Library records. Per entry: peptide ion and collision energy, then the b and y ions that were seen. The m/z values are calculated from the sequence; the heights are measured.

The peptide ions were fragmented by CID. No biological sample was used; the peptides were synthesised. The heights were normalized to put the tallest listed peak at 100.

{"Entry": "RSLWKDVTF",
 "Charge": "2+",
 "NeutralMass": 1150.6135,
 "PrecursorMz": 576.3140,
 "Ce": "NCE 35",
 "peaks": {"166.086": [9, "y1"],"244.140": [8, "b2"],"267.134": [68, "y2"],"336.203": [4, "b5^2+"],"357.224": [27, "b3"],"366.202": [5, "y3"],"393.716": [40, "b6^2+"],"398.205": [3, "y6^2+"],"443.251": [67, "b7^2+"],"454.747": [3, "y7^2+"],"481.229": [5, "y4"],"493.775": [79, "b8^2+"],"543.304": [99, "b4"],"609.324": [14, "y5"],"671.399": [68, "b5"],"786.426": [76, "b6"],"795.404": [6, "y6"],"885.494": [100, "b7"],"908.488": [1, "y7"],"986.542": [13, "b8"],"995.520": [5, "y8"]}}

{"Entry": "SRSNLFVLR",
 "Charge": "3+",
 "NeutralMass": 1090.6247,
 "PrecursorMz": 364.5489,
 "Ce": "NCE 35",
 "peaks": {"175.119": [2, "y1"],"194.139": [5, "y3^2+"],"267.674": [32, "y4^2+"],"279.653": [29, "b5^2+"],"288.203": [20, "y2"],"324.216": [2, "y5^2+"],"331.172": [6, "b3"],"353.188": [100, "b6^2+"],"387.271": [98, "y3"],"402.722": [28, "b7^2+"],"445.215": [10, "b4"],"459.264": [2, "b8^2+"],"534.340": [48, "y4"],"558.299": [34, "b5"],"705.368": [4, "b6"]}}

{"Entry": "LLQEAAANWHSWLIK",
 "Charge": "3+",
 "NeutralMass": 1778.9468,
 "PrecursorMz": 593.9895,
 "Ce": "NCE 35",
 "peaks": {"227.175": [12, "b2"],"355.234": [6, "b3"],"484.277": [4, "b4"],"485.269": [2, "y7^2+"],"542.290": [5, "y8^2+"],"555.314": [3, "b5"],"559.360": [2, "y4"],"577.809": [10, "y9^2+"],"613.327": [11, "y10^2+"],"626.351": [2, "b6"],"646.392": [2, "y5"],"648.846": [18, "y11^2+"],"697.388": [1, "b7"],"704.344": [9, "b12^2+"],"713.367": [35, "y12^2+"],"760.886": [2, "b13^2+"],"777.397": [100, "y13^2+"],"783.451": [2, "y6"],"833.939": [7, "y14^2+"]}}

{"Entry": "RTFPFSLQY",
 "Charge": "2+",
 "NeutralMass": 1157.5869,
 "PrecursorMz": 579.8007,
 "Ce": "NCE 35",
 "peaks": {"182.081": [21, "y1"],"258.156": [5, "b2"],"310.140": [34, "y2"],"368.692": [4, "b6^2+"],"405.224": [47, "b3"],"423.224": [12, "y3"],"425.235": [54, "b7^2+"],"489.264": [100, "b8^2+"],"502.277": [3, "b4"],"510.256": [14, "y4"],"649.346": [33, "b5"],"657.324": [2, "y5"],"736.378": [50, "b6"],"754.377": [39, "y6"],"849.462": [83, "b7"],"901.445": [4, "y7"],"977.520": [83, "b8"]}}

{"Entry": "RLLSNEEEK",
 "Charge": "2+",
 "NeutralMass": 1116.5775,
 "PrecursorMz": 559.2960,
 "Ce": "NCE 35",
 "peaks": {"270.192": [3, "b2"],"276.155": [28, "y2"],"324.645": [2, "y5^2+"],"357.201": [3, "b6^2+"],"383.277": [12, "b3"],"405.198": [11, "y3"],"421.722": [2, "b7^2+"],"424.703": [2, "y7^2+"],"470.309": [10, "b4"],"481.245": [3, "y8^2+"],"486.243": [7, "b8^2+"],"534.241": [23, "y4"],"584.352": [9, "b5"],"648.284": [4, "y5"],"713.394": [33, "b6"],"735.316": [6, "y6"],"842.437": [100, "b7"],"848.400": [3, "y7"],"961.484": [4, "y8"],"971.479": [54, "b8"]}}

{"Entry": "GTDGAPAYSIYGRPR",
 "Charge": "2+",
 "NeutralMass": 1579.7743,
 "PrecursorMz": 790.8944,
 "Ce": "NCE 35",
 "peaks": {"272.172": [3, "y2"],"402.162": [1, "b5"],"485.294": [2, "y4"],"506.272": [1, "y8^2+"],"590.317": [14, "y10^2+"],"625.836": [2, "y11^2+"],"648.358": [4, "y5"],"654.346": [89, "y12^2+"],"655.312": [100, "b13^2+"],"703.839": [2, "b14^2+"],"711.860": [5, "y13^2+"],"733.315": [1, "b8"],"761.442": [3, "y6"],"762.384": [2, "y14^2+"],"848.474": [4, "y7"],"1011.537": [2, "y8"],"1179.627": [6, "y10"],"1309.617": [4, "b13"]}}

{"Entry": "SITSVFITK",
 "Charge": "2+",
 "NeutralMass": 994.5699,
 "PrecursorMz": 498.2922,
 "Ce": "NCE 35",
 "peaks": {"201.123": [25, "b2"],"248.160": [2, "y2"],"302.171": [5, "b3"],"361.245": [2, "y3"],"389.203": [2, "b4"],"398.234": [8, "y7^2+"],"488.271": [5, "b5"],"508.313": [7, "y4"],"607.381": [3, "y5"],"635.340": [1, "b6"],"694.413": [10, "y6"],"795.461": [100, "y7"],"849.472": [1, "b8"]}}

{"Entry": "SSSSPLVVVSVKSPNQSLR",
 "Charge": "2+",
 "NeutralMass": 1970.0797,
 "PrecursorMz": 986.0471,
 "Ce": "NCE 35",
 "peaks": {"349.135": [2, "b4"],"375.235": [2, "y3"],"503.294": [4, "y4"],"514.796": [2, "y9^2+"],"558.312": [2, "y10^2+"],"559.272": [4, "b6"],"585.840": [2, "b12^2+"],"607.846": [3, "y11^2+"],"617.337": [3, "y5"],"629.356": [3, "b13^2+"],"657.380": [5, "y12^2+"],"658.341": [7, "b7"],"677.882": [2, "b14^2+"],"706.915": [4, "y13^2+"],"714.389": [44, "y6"],"734.904": [4, "b15^2+"],"757.409": [13, "b8"],"763.457": [4, "y14^2+"],"798.933": [4, "b16^2+"],"801.421": [100, "y7"],"811.983": [48, "y15^2+"],"842.449": [3, "b17^2+"],"855.499": [11, "y16^2+"],"856.477": [14, "b9"],"899.015": [7, "y17^2+"],"929.516": [79, "y8"],"942.531": [17, "y18^2+"],"943.509": [12, "b10"],"1028.585": [31, "y9"],"1042.578": [6, "b11"],"1115.617": [100, "y10"],"1170.673": [4, "b12"],"1214.685": [72, "y11"],"1257.705": [19, "b13"],"1313.754": [76, "y12"],"1412.822": [14, "y13"],"1468.801": [2, "b15"],"1525.906": [2, "y14"],"1622.959": [4, "y15"],"1797.023": [2, "y17"]}}